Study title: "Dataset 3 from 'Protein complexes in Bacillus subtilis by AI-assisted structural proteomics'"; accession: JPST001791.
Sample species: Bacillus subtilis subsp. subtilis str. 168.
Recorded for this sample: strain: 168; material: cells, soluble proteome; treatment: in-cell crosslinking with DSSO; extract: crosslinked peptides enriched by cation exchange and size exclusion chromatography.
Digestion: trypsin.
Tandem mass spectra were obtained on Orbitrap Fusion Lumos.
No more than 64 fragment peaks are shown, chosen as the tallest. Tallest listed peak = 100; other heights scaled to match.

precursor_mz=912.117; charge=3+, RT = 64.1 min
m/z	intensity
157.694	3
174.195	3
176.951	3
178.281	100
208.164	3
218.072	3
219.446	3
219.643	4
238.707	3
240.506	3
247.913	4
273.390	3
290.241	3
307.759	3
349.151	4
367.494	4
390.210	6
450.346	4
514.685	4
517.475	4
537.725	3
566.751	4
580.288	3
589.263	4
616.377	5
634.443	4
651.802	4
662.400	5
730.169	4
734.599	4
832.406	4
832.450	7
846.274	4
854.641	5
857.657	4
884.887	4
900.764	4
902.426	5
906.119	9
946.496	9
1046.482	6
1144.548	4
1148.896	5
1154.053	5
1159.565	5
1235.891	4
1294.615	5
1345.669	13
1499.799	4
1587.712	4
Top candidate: LM(ox)NIEKDDAIMVGDNLNTDILGASR, probability 90%
Formula: C113H192N32O42S2
Monoisotopic mass: 2733.3313 Da
Share of listed intensity explained: 20%
Cleavages seen: 7 of 24
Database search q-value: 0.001
From protein: Phosphoserine phosphatase (serB, P94512)
Location: 199-223
Organism: Bacillus subtilis
Neutral mass: 2733.329 Da
Stretches of unproven order: L1-A9, M11-V12, G13-L16, T18-D19, G22-R25
Annotation: y(4) (390.210); y(6) +IL (616.377); y(8) +TD (832.450); y(9) +N (946.496); y(13) (1345.669); b(9) (1046.482); b(10) +I (1159.565); b(10)^2+ (580.288); p-18^3+ (906.119)